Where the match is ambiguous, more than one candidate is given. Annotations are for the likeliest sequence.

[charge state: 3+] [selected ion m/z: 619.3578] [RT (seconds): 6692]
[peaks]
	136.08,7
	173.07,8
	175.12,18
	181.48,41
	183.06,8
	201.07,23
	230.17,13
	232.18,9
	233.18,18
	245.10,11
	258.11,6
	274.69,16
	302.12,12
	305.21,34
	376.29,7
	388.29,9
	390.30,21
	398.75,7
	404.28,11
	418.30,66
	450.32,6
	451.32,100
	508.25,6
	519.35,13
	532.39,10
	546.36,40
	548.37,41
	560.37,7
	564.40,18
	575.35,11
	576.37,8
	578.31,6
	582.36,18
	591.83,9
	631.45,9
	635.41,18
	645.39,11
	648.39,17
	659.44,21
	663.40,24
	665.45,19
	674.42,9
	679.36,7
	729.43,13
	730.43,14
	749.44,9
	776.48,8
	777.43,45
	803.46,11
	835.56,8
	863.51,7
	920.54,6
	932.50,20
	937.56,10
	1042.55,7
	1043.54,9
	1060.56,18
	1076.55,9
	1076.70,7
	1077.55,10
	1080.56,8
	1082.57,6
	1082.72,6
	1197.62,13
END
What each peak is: 175.12 is y1 +R, 575.35 is y5, 674.42 is y6 +V, 803.46 is y7 +E, 932.50 is y8 +E, 1060.56 is y9 +Q, 1197.62 is y10 +H, 418.30 is b1 +[TMTpro]-I, 546.36 is b2 +Q, 659.44 is b3 +I, 398.75 is b4++ +H, 591.83 is b7++ +QEE, 1042.55 is y9-H2O, 1043.54 is y9-NH3, 390.30 is a1, 631.45 is a3, 508.25 is int. IHQE, 305.21 is cleaved tag
Proposed sequence: [TMTpro]-IQIHQEEVLSSLR - very high
PTMs: a TMTpro tag on the N-terminus | Mass error: +1.5 ppm | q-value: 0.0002 | Protein: Nesprin-1 (Syne1, Q6ZWR6) | Species: Mus musculus | Precursor neutral mass: 1855.052 Da | Residues whose order the peaks leave open: L9-L12

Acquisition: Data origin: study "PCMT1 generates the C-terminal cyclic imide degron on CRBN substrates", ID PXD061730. Organisms in this study: Homo sapiens and Mus musculus. The digest was prepared with trypsin. How were the spectra acquired? On Orbitrap Eclipse, using HCD.